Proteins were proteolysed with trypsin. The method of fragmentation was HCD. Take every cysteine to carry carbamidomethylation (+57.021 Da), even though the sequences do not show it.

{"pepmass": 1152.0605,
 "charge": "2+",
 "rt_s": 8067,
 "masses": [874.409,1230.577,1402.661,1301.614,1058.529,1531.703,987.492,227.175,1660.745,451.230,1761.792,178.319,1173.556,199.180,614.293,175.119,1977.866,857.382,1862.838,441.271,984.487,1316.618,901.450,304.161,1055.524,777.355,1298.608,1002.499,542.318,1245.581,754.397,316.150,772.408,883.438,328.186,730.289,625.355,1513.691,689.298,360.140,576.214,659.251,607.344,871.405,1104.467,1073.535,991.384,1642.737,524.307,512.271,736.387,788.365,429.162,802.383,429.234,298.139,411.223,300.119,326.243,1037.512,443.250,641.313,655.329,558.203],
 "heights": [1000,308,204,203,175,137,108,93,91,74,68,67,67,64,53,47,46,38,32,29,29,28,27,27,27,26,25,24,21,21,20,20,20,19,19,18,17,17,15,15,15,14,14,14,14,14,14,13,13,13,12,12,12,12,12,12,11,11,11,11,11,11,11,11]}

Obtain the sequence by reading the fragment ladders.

At charge 2+, a precursor m/z of 1152.0605 gives a neutral mass of 2302.106 Da.

y series, read from the C-terminus, starting from water plus a proton (19.018):
y1 175.119: +156.101 = R
y2 304.161: +129.042 = E
y3 451.230: +147.069 = F
y4 614.293: +163.063 = Y
y5 777.355: +163.062 = Y
y6 874.409: +97.054 = P
y7 987.492: +113.083 = L/I
y8 1058.529: +71.037 = A
y9 1173.556: +115.027 = D
y10 1230.577: +57.021 = G
y11 1301.614: +71.037 = A
y12 1402.661: +101.047 = T
y13 1531.703: +129.042 = E
y14 1660.745: +129.042 = E
y15 1761.792: +101.047 = T
y16 1862.838: +101.046 = T
y17 1977.866: +115.028 = D
MH+ exceeds the last y ion by 325.25, corresponding to unidentified residues

b series, reading in from the N-terminus, initial value a proton (1.007):
b2 227.175: +226.168 = possibly L/I + L/I
b3 326.243: +99.068 = V
b4 441.271: +115.028 = D
b5 542.318: +101.047 = T
b7 772.408: +230.090 = a gap that may be E + T, or M + V (this step gives no order)
b8 901.450: +129.042 = E
b9 1002.499: +101.049 = T
b10 1073.535: +71.036 = A
b12 1245.581: +172.046 = a gap that may be D + G (this step gives no order)
b13 1316.618: +71.037 = A

Sequence with mass gaps: <gap 226.168>VDTTEETAGDALPYYFER. Any L could be I.

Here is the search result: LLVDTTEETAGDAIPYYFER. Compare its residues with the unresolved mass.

- LL: calculated 226.168, observed 226.168
Total: 2302.101 Da calculated, 2302.106 Da from the precursor.

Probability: 99%
Annotated peaks:
| m/z | ion |
|---|---|
| 175.12 | y1 |
| 199.18 | a2 |
| 227.18 | b2 |
| 298.14 | VDT-18 internal |
| 304.16 | y2 |
| 316.15 | VDT internal |
| 326.24 | b3 |
| 328.19 | LVD internal |
| 360.14 | TEE internal |
| 429.23 | LVDT internal |
| 441.27 | b4 |
| 451.23 | y3 |
| 524.31 | b5-18 |
| 542.32 | b5 |
| 614.29 | y4 |
| 625.36 | b6-18 |
| 754.40 | b7-18 |
| 772.41 | b7 |
| 777.36 | y5 |
| 857.38 | y6-17 |
| 874.41 | y6 |
| 883.44 | b8-18 |
| 901.45 | b8 |
| 984.49 | b9-18 |
| 987.49 | y7 |
| 1002.50 | b9 |
| 1055.52 | b10-18 |
| 1058.53 | y8 |
| 1073.54 | b10 |
| 1173.56 | y9 |
| 1230.58 | y10 |
| 1245.58 | b12 |
| 1298.61 | b13-18 |
| 1301.61 | y11 |
| 1316.62 | b13 |
| 1402.66 | y12 |
| 1513.69 | y13-18 |
| 1531.70 | y13 |
| 1642.74 | y14-18 |
| 1660.75 | y14 |
| 1761.79 | y15 |
| 1862.84 | y16 |
| 1977.87 | y17 |